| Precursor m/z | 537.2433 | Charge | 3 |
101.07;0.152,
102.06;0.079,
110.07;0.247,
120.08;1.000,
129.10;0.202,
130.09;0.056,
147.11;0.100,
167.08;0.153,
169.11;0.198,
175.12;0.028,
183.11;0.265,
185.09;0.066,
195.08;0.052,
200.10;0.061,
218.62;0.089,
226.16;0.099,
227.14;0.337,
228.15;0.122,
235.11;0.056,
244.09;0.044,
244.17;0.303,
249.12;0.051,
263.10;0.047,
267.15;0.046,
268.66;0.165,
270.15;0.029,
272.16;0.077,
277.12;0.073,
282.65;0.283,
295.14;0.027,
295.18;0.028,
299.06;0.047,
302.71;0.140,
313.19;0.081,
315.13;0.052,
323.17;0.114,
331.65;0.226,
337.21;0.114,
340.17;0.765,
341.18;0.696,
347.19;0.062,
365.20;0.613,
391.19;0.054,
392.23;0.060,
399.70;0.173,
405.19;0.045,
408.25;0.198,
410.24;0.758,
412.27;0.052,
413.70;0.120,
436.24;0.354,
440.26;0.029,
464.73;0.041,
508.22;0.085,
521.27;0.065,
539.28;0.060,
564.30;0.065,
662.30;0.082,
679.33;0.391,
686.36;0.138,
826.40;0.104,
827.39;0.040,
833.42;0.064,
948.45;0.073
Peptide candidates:
1) RAHAQDFFEPS[Phospho]PK | 0.99
Monoisotopic mass: 1608.7086 Da
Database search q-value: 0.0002
Source protein: Zinc knuckle-domain-containing protein (NCU01017, Q1K8D2)
Protein positions: 137-149
Protein's organism: Neurospora crassa
Precursor neutral mass: 1608.708 Da
Peak annotations: 147.11 [y1], 244.17 [y2], 508.22 [y4], 228.15 [b2], 365.20 [b3], 183.11 [b3++], 436.24 [b4], 218.62 [b4++], 564.30 [b5], 282.65 [b5++], 679.33 [b6], 340.17 [b6++], 826.40 [b7], 413.70 [b7++], 129.10 [y1-H2O], 130.09 [y1-NH3], 226.16 [y2-H2O], 227.14 [y2-NH3], 313.19 [y3-H3PO4], 410.24 [y4-H3PO4], 539.28 [y5-H3PO4], 270.15 [y5-H3PO4++], 686.36 [y6-H3PO4], 833.42 [y7-H3PO4], 948.45 [y8-H3PO4], 347.19 [b3-H2O], 662.30 [b6-NH3], 331.65 [b6-NH3++], 405.19 [b7-NH3++], 337.21 [a3], 408.25 [a4], 200.10 [int(AQ)], 235.11 [int(DF-CO)], 244.09 [int(QD)], 249.12 [int(FE-CO)], 263.10 [int(DF)], 267.15 [int(FF-CO)], 277.12 [int(FE)], 295.14 [int(FF)], 315.13 [int(AQD)], 101.07 [Imm-Q], 102.06 [Imm-E], 110.07 [Imm-H], 120.08 [Imm-F]

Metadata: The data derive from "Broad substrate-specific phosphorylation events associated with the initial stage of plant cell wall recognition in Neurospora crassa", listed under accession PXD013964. The sample was sourced from Neurospora crassa. The sample: strain: FGSC 2489; genotype: wild type; medium: Vogel's salts, pre-grown on 2% sucrose; treatment: D-glucose; dose: 2 mM; time: 2 minute; extract: IMAC phosphopeptide enrichment. The peptides result from digestion with trypsin. Instrument: Q Exactive.